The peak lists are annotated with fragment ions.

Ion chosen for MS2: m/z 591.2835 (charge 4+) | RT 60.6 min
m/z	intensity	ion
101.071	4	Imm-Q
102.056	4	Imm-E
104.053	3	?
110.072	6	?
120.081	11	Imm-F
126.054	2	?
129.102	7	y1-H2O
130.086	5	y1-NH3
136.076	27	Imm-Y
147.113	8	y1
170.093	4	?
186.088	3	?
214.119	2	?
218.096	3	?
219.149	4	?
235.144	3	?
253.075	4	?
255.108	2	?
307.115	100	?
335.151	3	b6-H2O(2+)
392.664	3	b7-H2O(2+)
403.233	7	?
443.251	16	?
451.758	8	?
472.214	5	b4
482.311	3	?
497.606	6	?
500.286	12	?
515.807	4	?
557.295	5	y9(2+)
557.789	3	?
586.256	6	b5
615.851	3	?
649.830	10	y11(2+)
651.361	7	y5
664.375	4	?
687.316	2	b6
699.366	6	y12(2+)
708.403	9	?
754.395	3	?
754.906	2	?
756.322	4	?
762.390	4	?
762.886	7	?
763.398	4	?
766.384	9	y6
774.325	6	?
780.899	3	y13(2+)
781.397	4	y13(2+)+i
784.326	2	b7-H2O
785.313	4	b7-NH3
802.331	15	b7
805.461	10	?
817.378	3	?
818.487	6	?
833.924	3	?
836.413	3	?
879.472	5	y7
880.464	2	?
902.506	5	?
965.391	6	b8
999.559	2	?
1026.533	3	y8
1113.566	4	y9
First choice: RGEENTDYVNASFIDGYRQK - 0.99
Mods: none
Matched intensity: 38%
Bond coverage: 12 of 19
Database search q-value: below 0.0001

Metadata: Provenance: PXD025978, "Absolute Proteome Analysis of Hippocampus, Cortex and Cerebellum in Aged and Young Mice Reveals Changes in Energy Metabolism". Source species: Mus musculus. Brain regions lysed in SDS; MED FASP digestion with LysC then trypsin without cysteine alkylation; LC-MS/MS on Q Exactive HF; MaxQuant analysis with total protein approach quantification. Conditions of this sample: strain: C57BL/10J; extract: SDS lysate, MED FASP LysC and trypsin digest. Digested with trypsin. Spectra were acquired by HCD fragmentation; the instrument was Q Exactive HF.